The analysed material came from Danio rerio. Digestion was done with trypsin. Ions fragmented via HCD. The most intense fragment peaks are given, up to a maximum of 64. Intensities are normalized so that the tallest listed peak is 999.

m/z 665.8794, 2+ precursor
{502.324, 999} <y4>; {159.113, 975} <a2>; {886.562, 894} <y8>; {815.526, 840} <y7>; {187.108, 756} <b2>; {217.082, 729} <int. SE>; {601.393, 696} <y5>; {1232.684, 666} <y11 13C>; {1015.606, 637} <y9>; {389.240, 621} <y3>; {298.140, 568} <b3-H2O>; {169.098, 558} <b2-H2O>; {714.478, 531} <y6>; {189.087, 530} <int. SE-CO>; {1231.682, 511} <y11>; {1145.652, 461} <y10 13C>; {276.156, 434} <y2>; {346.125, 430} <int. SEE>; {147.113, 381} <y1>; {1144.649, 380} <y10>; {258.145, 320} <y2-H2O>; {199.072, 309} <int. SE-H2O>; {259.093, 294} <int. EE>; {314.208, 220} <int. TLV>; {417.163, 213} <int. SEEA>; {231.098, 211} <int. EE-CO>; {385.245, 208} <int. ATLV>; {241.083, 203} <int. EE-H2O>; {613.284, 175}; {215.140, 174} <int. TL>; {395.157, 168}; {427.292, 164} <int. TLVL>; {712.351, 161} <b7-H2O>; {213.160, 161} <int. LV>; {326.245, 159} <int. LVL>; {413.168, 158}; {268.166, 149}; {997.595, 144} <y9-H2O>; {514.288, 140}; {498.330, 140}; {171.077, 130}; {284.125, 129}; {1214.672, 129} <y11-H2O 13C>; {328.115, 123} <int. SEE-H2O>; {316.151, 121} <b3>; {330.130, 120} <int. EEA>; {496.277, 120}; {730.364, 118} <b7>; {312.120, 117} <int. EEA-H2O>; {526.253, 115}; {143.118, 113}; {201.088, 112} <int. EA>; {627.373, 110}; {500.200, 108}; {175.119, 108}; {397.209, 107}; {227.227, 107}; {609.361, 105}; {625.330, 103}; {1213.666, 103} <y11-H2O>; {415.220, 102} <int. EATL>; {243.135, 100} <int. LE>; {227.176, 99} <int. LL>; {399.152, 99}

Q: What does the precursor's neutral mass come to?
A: By the relation M = (m/z − 1.00728) × 2, M is 1329.744 Da.

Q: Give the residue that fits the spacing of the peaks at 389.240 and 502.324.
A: gap=113.084; residue=leucine or isoleucine (L/I); residue mass=113.084

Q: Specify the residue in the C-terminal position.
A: Lysine (K).

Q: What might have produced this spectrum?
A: VSEEATLVLLEK (confidence 99%)

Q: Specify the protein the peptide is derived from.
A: Tudor domain-containing 6 (tdrd6, F1R237), residues 1821 to 1832 (shared; other genes: 1).